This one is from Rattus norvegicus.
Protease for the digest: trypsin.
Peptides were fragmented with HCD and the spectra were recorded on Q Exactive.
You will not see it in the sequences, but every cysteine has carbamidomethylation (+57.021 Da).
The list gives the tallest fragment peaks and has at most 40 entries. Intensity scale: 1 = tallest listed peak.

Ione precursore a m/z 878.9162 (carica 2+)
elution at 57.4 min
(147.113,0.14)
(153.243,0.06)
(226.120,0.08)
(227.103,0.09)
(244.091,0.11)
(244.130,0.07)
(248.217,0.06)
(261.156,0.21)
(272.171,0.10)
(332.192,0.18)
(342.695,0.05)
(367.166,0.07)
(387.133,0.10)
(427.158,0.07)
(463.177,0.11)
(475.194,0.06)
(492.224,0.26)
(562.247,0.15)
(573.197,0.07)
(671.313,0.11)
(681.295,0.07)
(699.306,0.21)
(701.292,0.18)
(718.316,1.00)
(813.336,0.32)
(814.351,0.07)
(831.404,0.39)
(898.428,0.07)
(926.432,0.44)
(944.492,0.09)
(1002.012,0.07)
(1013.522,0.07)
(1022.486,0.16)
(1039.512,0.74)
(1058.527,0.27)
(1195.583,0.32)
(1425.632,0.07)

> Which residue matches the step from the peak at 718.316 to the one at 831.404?
The gap comes to 113.088. The residue that fits is leucine or isoleucine (L/I), residue mass 113.084.

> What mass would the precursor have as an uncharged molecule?
The neutral mass is 1755.818 Da, from (m/z − 1.00728) × 2.

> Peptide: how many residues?
16 amino acid residues.

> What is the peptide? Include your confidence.
SSSSNVHNILPECANK [high]

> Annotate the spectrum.
y1	147.113
y2	261.156
y3	332.192
y4	492.224
y6	718.316
y7	831.404
y8	944.492
y9	1058.527
y10	1195.583
b5	463.177
b6	562.247
b7	699.306
b8	813.336
b9	926.432
b10	1039.512
b13	1425.632
y2-17	244.130
y4-17	475.194
y6-17	701.292
b3-18	244.091
b7-18	681.295
b10-17	1022.486
a7	671.313
int(PE)	227.103
int(PEC)	387.133

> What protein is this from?
IQ motif containing GTPase activating protein 2 (Iqgap2, A0A8I6AM38), residues 563 to 578.

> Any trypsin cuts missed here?
Zero.

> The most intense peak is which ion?
m/z 718.316 = y6; the last 6 residues (PECANK), charge 1+.

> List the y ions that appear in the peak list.
y1, y2, y3, y4, y6, y7, y8, y9 and y10.